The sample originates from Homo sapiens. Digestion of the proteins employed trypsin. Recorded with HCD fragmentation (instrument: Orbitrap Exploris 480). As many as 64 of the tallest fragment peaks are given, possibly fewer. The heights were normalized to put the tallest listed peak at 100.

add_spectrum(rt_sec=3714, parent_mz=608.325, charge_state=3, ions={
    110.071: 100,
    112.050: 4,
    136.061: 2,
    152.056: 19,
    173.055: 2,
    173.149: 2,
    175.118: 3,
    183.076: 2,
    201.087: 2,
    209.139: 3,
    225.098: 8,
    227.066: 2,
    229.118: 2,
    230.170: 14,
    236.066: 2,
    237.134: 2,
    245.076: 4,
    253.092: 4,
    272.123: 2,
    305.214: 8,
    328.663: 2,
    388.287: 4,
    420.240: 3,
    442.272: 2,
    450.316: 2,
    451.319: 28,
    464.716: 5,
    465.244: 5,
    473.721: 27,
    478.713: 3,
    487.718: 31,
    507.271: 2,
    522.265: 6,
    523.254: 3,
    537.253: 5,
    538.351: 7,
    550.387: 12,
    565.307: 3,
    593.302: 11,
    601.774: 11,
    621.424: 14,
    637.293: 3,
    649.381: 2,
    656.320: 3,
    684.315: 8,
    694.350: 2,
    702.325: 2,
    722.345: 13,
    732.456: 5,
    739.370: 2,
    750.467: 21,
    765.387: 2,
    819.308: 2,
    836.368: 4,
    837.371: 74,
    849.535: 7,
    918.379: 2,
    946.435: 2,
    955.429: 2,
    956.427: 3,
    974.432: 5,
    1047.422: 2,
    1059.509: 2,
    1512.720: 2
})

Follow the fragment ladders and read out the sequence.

The 3+ precursor ion, m/z 608.325, has neutral mass 1821.953 Da.

y ladder as read from the C-terminus, with water plus a proton (19.018) as the base:
y1 451.319: +432.301 = K(+304.21)
y2 550.387: +99.068 = V
y3 621.424: +71.037 = A
y4 750.467: +129.043 = E
y5 849.535: +99.068 = V
Remainder from the last y ion to MH+: 973.43 = residues left unassigned

Take a proton (1.007) as the start and read the b series from the N-terminus:
b1 465.244: +464.237 = C(+57.02) with the terminal +304.21
b2 522.265: +57.021 = G
b3 593.302: +71.037 = A
b4 722.345: +129.043 = E
b5 837.371: +115.026 = D
b6 974.432: +137.061 = H

The matching peptide is [TMTpro]-C[Carbamidomethyl]GAEDHVEAVK[TMTpro]; 1821.954 Da is its calculated mass.

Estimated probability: 99%
Identified fragments:
H immonium: 110.07
int AE-H2O: 183.08
int AE: 201.09
int HV-CO: 209.14
int DH-CO: 225.10
int ED-H2O: 227.07
int VE: 229.12
int HV: 237.13
int ED: 245.08
int DH: 253.09
whole tag: 305.21
y1: 451.32
b1: 465.24
b6-H2O 2+: 478.71
b6 2+: 487.72
b2: 522.27
b7 2+: 537.25
y2: 550.39
a3: 565.31
b3: 593.30
b8 2+: 601.77
y3: 621.42
b9 2+: 637.29
a4: 694.35
b4: 722.35
y4-H2O: 732.46
y4: 750.47
b5: 837.37
y5: 849.54
a6: 946.44
b6-H2O: 956.43
b6: 974.43